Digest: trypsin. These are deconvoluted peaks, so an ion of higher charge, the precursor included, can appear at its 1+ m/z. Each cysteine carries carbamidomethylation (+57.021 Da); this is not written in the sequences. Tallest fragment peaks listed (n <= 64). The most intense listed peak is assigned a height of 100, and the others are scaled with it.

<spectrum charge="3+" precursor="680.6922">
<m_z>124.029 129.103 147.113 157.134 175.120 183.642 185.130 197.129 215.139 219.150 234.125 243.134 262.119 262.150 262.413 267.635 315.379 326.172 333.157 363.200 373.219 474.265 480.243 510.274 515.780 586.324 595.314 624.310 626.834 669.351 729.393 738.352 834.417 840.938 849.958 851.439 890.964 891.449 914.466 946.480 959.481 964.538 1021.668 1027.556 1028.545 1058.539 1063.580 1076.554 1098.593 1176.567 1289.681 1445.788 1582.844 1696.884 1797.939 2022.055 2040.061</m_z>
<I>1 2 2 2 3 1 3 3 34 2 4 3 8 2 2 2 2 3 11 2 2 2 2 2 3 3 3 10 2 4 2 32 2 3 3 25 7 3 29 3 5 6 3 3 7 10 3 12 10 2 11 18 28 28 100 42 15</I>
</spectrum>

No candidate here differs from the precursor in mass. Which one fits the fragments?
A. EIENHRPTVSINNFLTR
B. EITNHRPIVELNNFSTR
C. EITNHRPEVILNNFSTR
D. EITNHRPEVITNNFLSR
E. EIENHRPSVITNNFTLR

Candidate C.

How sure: 0.99
Labelled peaks:
  1797.939 y15
  215.139 a2
  738.352 y6
  1582.844 y13
  1696.884 y14
  851.439 y7
  1445.788 y12
  2040.061 precursor
  1076.554 b9
  1289.681 y11
  624.310 y5
  1058.539 b9-H2O
  262.119 internal NF
  890.964 y15-NH3++
  964.538 y8
  959.481 b8-H2O
  234.125 internal NF-CO
  326.172 b3-H2O
  586.324 b10-H2O++
  1063.580 y9
  175.120 y1
  595.314 b10++
  243.134 b2
  834.417 y7-NH3
  510.274 y4
  480.243 b8-H2O++
  363.200 y3